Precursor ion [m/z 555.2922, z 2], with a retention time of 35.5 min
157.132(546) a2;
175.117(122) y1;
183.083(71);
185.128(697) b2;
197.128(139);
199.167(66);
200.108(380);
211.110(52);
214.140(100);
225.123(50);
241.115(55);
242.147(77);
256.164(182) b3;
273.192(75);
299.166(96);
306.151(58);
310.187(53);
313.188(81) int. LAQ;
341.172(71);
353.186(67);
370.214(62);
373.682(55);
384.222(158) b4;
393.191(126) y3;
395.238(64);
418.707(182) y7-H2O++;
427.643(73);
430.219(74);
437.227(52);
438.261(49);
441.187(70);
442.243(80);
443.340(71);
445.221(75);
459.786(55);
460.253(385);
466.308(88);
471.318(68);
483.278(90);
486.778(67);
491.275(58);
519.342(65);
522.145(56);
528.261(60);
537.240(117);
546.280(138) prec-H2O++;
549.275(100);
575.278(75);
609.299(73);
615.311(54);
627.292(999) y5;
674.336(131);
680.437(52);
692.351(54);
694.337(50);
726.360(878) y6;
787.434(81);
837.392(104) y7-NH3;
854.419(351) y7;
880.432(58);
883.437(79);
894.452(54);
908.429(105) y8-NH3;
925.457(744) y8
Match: ALAQVAYSMR
Certainty: 99%
Modifications: none
Molecular formula: C48H80N14O14S
Precursor mass error: -0.1 ppm
Bonds covered: 6 of 9
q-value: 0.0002
From protein: Uncharacterized protein (TGME49_310170, A0A125YTK4)
Residues: 711-720

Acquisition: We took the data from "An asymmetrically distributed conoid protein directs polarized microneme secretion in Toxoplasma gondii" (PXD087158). The sample was sourced from Toxoplasma gondii ME49. Conditions of this sample: extract: streptavidin enrichment of biotinylated proteins, in-gel tryptic digest. Proteins were proteolysed with trypsin.